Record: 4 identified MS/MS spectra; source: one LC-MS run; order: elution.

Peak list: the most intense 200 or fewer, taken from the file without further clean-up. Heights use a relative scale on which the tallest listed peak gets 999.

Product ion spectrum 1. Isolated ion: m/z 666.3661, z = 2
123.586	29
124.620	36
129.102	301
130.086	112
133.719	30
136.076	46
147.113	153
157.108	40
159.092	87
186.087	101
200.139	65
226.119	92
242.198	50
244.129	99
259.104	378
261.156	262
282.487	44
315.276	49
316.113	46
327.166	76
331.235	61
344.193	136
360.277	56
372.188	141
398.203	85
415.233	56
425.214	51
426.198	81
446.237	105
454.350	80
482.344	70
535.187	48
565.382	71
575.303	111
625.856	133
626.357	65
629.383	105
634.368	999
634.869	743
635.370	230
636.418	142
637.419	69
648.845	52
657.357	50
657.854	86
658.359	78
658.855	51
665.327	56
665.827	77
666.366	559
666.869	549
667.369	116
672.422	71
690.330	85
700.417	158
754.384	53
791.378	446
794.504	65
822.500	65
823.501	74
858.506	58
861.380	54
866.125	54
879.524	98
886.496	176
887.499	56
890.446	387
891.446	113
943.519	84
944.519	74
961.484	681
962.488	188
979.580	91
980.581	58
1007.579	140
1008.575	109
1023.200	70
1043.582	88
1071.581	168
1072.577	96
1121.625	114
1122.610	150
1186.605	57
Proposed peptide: RIVLM(ox)AWGQNK (prob. 0.99)
Precursor error: -0.2 ppm
Backbone bonds with an ion: 7 of 10
Order taken from the database: R1-L4
Fragment ions: 147.113 = y1, 261.156 = y2, 446.237 = y4, 482.344 = b4, 629.383 = b5, 700.417 = b6, 886.496 = b7, 943.519 = b8, 1071.581 = b9, 129.102 = y1-H2O, 130.086 = y1-NH3, 244.129 = y2-NH3, 372.188 = y3-NH3, 565.382 = b5-CH4SO, 636.418 = b6-CH4SO, 822.500 = b7-CH4SO, 879.524 = b8-CH4SO, 1007.579 = b9-CH4SO, 1121.625 = b10-CH4SO, 242.198 = a2, 454.350 = a4, 672.422 = a6, 858.506 = a7, 1043.582 = a9, 634.368 = p-CH4SO++, 657.357 = p-H2O++, 657.854 = p-NH3++, 666.366 = p++, 159.092 = imm(W), 634.869 = p-CH4SO++ isotope, 635.370 = p-CH4SO++ 2nd isotope, 637.419 = b6-CH4SO isotope, 658.359 = p-NH3++ isotope, 658.855 = p-NH3++ 2nd isotope, 666.869 = p++ isotope, 667.369 = p++ 2nd isotope, 887.499 = b7 isotope, 944.519 = b8 isotope, 1008.575 = b9-CH4SO isotope, 1072.577 = b9 isotope

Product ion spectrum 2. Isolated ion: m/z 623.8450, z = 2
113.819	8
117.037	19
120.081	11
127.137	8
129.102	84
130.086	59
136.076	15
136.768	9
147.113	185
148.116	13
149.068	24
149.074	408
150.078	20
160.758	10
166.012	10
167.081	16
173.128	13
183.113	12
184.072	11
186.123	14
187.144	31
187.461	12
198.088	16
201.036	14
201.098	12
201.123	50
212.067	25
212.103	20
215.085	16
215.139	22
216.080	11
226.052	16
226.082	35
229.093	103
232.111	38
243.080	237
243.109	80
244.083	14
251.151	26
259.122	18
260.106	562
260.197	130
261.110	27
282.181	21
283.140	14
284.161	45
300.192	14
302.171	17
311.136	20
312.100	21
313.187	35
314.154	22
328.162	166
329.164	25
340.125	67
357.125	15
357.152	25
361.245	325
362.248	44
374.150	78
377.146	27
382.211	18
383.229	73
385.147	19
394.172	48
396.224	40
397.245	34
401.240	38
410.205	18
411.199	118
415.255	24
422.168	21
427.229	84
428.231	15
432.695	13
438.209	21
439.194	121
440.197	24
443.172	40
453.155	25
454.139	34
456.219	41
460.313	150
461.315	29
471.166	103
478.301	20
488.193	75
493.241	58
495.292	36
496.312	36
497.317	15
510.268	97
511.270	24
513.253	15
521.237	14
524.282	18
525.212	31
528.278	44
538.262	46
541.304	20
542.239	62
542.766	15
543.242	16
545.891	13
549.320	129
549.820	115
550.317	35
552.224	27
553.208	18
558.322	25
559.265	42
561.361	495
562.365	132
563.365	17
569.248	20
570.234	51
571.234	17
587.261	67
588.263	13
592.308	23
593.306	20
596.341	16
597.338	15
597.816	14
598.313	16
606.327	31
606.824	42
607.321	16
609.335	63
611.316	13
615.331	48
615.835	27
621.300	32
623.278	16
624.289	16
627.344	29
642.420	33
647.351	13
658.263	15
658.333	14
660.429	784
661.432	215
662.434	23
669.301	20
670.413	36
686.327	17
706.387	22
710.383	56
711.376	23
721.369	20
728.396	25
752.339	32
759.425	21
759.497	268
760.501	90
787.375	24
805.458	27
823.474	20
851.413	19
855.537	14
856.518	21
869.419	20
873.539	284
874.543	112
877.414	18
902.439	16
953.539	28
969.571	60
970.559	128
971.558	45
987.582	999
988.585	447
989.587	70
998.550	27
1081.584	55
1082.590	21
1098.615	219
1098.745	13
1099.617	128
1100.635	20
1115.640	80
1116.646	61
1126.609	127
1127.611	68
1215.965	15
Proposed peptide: MQNNVVTVTIK (prob. 0.99)
Precursor error: +0.3 ppm
Backbone bonds with an ion: 10 of 10
Order taken from the database: none
Fragment ions: 147.113 = y1, 260.197 = y2, 361.245 = y3, 460.313 = y4, 561.361 = y5, 660.429 = y6, 759.497 = y7, 873.539 = y8, 987.582 = y9, 1115.640 = y10, 558.322 = y10++, 260.106 = b2, 374.150 = b3, 488.193 = b4, 587.261 = b5, 686.327 = b6, 787.375 = b7, 129.102 = y1-H2O, 130.086 = y1-NH3, 642.420 = y6-H2O, 855.537 = y8-H2O, 856.518 = y8-NH3, 969.571 = y9-H2O, 970.559 = y9-NH3, 1098.615 = y10-NH3, 549.320 = y10-H2O++, 243.080 = b2-NH3, 357.125 = b3-NH3, 471.166 = b4-NH3, 569.248 = b5-H2O, 570.234 = b5-NH3, 669.301 = b6-NH3, 869.419 = b8-NH3, 232.111 = a2, 559.265 = a5, 658.333 = a6, 615.331 = p-NH3++, 173.128 = internal-VT-CO, 183.113 = internal-VT-H2O, 187.144 = internal-TI-CO, 201.098 = internal-NN-CO, 201.123 = internal-VT, 215.139 = internal-TI, 229.093 = internal-NN, 243.109 = internal-QN, 282.181 = internal-VVT-H2O, 284.161 = internal-TVT-H2O, 300.192 = internal-VVT, 302.171 = internal-TVT, 313.187 = internal-NVV, 328.162 = internal-NNV, 357.152 = internal-QNN, 401.240 = internal-VTVT, 415.255 = internal-TVTI, 427.229 = internal-NNVV, 456.219 = internal-QNNV, 148.116 = y1 isotope, 244.083 = b2-NH3 isotope, 261.110 = b2 isotope, 329.164 = internal-NNV isotope, 362.248 = y3 isotope, 428.231 = internal-NNVV isotope, 461.315 = y4 isotope, 549.820 = y10-H2O++ isotope, 550.317 = y10-H2O++ 2nd isotope, 562.365 = y5 isotope, 563.365 = y5 2nd isotope, 571.234 = b5-NH3 isotope, 588.263 = b5 isotope, 615.835 = p-NH3++ isotope, 661.432 = y6 isotope, 662.434 = y6 2nd isotope, 760.501 = y7 isotope, 874.543 = y8 isotope, 971.558 = y9-NH3 isotope, 988.585 = y9 isotope, 989.587 = y9 2nd isotope, 1099.617 = y10-NH3 isotope, 1116.646 = y10 isotope

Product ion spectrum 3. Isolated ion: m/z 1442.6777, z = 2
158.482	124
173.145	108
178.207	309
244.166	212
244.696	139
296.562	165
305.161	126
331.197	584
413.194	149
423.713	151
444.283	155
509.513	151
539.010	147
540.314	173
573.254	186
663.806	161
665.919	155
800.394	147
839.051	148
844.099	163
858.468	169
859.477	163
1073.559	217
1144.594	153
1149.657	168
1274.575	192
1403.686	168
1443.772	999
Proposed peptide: NVNSGTGAVLM(ox)NGYSDSGASQDWLISPK (prob. 0.90)
Precursor error: +2.2 ppm
Backbone bonds with an ion: 9 of 27
Order taken from the database: N1-T6, G7-V9, L10-S15, D16-G18, S20-Q21, D22-L24, P27-K28
Fragment ions: 244.166 = y2, 331.197 = y3, 444.283 = y4, 858.468 = y7, 1073.559 = y9, 1144.594 = y10, 1403.686 = y13, 573.254 = b6, 800.394 = b9, 859.477 = y7 isotope

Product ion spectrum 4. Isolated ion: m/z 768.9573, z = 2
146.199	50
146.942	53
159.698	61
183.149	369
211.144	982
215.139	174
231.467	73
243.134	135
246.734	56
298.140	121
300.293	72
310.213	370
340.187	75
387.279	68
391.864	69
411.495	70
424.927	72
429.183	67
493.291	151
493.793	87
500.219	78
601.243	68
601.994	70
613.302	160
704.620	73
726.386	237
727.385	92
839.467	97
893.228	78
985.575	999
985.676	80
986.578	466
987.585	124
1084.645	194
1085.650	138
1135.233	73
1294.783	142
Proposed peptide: IEPIVPAEMALLIK (prob. 0.90)
Precursor error: +0.2 ppm
Backbone bonds with an ion: 4 of 13
Order taken from the database: I1-E2, P6-K14
Fragment ions: 985.575 = y9, 493.291 = y9++, 1084.645 = y10, 1294.783 = y12, 243.134 = b2, 340.187 = b3, 215.139 = a2, 298.140 = internal-PAE, 310.213 = internal-PIV, 429.183 = internal-PAEM, 500.219 = internal-PAEMA, 613.302 = internal-PAEMAL, 493.793 = y9++ isotope, 986.578 = y9 isotope, 987.585 = y9 2nd isotope, 1085.650 = y10 isotope

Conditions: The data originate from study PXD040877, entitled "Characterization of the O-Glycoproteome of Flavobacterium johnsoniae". Source species: Flavobacterium johnsoniae UW101. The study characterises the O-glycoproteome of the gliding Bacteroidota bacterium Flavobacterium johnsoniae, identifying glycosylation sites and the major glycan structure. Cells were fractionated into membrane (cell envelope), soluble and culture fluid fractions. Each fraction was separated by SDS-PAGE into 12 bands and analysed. Proteins were subjected to digestion with trypsin. Run on Orbitrap Fusion Lumos.